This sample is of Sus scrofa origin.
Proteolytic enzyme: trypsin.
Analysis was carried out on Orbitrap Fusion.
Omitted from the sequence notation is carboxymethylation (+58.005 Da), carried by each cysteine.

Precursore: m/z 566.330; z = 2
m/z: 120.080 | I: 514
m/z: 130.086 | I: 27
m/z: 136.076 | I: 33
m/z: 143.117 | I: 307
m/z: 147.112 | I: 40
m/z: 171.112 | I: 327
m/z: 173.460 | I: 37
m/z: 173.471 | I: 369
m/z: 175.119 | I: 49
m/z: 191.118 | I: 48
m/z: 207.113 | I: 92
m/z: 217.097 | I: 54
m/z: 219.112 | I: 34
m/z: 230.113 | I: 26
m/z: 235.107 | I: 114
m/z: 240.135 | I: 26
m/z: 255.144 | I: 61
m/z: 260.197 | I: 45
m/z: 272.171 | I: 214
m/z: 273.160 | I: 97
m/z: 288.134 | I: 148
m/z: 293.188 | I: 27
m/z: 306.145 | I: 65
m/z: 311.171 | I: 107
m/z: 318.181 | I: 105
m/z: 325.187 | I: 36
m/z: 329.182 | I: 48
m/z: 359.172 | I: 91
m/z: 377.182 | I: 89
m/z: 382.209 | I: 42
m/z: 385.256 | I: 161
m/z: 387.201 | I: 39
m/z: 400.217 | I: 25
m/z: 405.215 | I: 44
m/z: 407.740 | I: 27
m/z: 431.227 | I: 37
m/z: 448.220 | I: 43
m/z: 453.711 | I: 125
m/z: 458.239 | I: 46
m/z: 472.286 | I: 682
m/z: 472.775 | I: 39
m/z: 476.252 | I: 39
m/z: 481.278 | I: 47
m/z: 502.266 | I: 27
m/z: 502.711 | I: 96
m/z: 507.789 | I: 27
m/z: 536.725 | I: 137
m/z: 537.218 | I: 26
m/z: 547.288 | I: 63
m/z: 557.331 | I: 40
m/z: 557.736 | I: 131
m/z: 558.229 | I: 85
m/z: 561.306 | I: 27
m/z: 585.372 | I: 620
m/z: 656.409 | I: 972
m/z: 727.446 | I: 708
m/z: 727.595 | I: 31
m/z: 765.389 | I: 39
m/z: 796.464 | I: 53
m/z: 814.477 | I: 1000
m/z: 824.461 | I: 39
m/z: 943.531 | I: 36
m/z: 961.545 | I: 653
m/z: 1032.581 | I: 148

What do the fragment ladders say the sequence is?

The 2+ precursor ion, m/z 566.330, has neutral mass 1130.645 Da.

Start at 19.018 (water plus a proton) and follow the y series from the C-terminus:
y1 175.119: +156.101 = R
y2 272.171: +97.052 = P
y3 385.256: +113.085 = L/I
y4 472.286: +87.030 = S
y5 585.372: +113.086 = L/I
y6 656.409: +71.037 = A
y7 727.446: +71.037 = A
y8 814.477: +87.031 = S
y9 961.545: +147.068 = F
y10 1032.581: +71.036 = A
Remainder from the last y ion to MH+: 99.07 = V

b-ion ladder, read starting at the N-terminus, from a single proton (1.007):
b2 171.112: +170.105 = a gap that could be A + V, or G + L/I
b3 318.181: +147.069 = F
b4 405.215: +87.034 = S
b5 476.252: +71.037 = A
b6 547.288: +71.036 = A

VAFSAALSLPR is the matched peptide, and its calculated mass is 1130.645 Da. The ladders do not distinguish L from I.

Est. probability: 99%
Ion assignments: y8 814.477, y6 656.409, y7 727.446, y4 472.286, y9 961.545, y5 585.372, F immonium 120.080, b2 171.112, a2 143.117, y2 272.171, y3 385.256, y10 1032.581, int(AFS-H2O) 288.134, int(FS) 235.107, b3 318.181, int(FS-CO) 207.113, int(AFSA) 377.182, int(AFS) 306.145, b6 547.288, y2-NH3 255.144, int(FS-H2O) 217.097, y8-H2O 796.464, y1 175.119, int(AF-CO) 191.118, y9++ 481.278, b5-H2O 458.239, b4 405.215, b5 476.252, b4-H2O 387.201, y9-H2O 943.531, int(AF) 219.112, y5++ 293.188, y10-H2O++ 507.789, y8++ 407.740, int(SAA) 230.113